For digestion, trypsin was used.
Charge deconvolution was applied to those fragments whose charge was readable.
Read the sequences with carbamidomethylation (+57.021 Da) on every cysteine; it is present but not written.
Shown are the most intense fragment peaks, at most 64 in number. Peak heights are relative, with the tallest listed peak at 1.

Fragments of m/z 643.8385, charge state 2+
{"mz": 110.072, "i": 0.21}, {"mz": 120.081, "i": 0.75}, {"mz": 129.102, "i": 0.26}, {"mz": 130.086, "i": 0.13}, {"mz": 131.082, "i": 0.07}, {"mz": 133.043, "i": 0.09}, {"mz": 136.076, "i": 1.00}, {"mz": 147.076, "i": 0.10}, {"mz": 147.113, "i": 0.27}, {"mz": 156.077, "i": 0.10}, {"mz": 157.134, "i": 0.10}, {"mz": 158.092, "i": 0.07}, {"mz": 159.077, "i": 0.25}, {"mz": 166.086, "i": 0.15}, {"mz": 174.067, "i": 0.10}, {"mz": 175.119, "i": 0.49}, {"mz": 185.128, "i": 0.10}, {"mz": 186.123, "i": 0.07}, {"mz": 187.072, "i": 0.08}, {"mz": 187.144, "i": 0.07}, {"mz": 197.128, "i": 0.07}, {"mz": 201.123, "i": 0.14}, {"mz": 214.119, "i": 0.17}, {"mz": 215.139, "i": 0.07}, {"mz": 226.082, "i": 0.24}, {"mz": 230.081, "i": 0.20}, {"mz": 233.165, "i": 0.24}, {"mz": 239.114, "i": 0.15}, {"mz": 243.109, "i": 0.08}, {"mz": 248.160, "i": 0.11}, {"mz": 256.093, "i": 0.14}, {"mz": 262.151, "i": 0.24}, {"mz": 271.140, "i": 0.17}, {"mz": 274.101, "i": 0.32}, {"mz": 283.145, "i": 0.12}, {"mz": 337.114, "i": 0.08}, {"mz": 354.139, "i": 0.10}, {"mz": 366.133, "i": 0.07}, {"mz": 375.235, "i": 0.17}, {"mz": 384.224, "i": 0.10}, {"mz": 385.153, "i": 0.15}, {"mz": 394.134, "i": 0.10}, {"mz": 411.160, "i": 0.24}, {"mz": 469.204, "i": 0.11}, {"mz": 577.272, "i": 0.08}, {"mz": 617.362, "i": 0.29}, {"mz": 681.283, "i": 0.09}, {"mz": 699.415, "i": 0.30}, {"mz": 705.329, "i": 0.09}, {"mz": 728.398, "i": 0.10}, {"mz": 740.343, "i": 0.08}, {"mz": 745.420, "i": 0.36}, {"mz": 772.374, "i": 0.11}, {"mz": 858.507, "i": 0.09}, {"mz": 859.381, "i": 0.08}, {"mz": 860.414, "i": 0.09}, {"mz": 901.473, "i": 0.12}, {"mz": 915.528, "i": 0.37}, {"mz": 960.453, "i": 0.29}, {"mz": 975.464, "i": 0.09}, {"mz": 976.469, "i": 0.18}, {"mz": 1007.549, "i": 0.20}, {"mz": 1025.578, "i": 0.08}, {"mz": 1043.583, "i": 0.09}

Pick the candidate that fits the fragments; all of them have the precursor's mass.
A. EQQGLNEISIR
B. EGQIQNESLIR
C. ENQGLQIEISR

ENQGLQIEISR, labeled C. b and y ions with a match: 3 for A, 3 for B and 8 for C.

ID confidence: 0.99
Peak assignments: 158.09 -> y1-17, 175.12 -> y1, 226.08 -> b2-18, 262.15 -> y2, 354.14 -> b3-18, 375.24 -> y3, 411.16 -> b4-18, 617.36 -> y5, 728.40 -> y6-17, 745.42 -> y6, 858.51 -> y7, 915.53 -> y8, 1025.58 -> y9-18, 1043.58 -> y9